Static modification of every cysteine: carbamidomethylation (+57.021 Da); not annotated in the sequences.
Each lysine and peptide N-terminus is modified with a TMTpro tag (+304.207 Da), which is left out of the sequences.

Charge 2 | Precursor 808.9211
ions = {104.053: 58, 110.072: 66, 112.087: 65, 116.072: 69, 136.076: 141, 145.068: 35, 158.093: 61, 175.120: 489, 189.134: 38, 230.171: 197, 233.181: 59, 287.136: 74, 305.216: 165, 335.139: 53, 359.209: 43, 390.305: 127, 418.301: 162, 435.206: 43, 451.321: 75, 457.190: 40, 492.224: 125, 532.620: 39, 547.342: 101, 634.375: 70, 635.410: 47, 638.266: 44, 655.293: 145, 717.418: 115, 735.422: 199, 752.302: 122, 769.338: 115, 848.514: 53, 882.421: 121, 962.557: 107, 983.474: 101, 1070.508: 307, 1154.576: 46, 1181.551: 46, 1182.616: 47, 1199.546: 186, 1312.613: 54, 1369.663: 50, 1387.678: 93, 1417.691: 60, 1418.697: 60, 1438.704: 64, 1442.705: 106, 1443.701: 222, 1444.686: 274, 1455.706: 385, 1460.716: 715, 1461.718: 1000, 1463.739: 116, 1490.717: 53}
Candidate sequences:
1) LESTLNYGMER	0.99
Modifications: only the fixed ones; Chemical formula: C63[13C]7H114N16[15N]2O23S; Calculated mass: 1615.8200 Da; Mass error: +4.7 ppm; Share of listed intensity explained: 48%; Bond coverage: 9 of 10; Source protein: Coatomer subunit beta' (Copb2, O55029); Position in protein: 263-273; Taxon: Mus musculus; Order not shown by the fragments: M9-E10
Assigned peaks: y1 at 175.120, y9 at 1070.508, b4 at 735.422, y10 at 1199.546, intact tag at 305.216, b1 at 418.301, y5 at 655.293, imm(Y) at 136.076, a1 at 390.305, y4 at 492.224, y6-NH3 at 752.302, y7 at 882.421, b4-H2O at 717.418, y6 at 769.338, b6 at 962.557, b10 at 1442.705, y8 at 983.474, b2 at 547.342, y2-NH3 at 287.136, b3 at 634.375, imm(R-NH3) at 112.087, y1-NH3 at 158.093, imm(M) at 104.053, b5 at 848.514, NYG internal at 335.139, b8 at 1182.616, y10-H2O at 1181.551, y5-NH3 at 638.266, y3 at 435.206

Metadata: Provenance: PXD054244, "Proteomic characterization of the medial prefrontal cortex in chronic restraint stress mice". This one is from Mus musculus. Experimental condition: material: medial prefrontal cortex. enzyme=trypsin. The mass spectrometer used for acquisition was Orbitrap Fusion Lumos.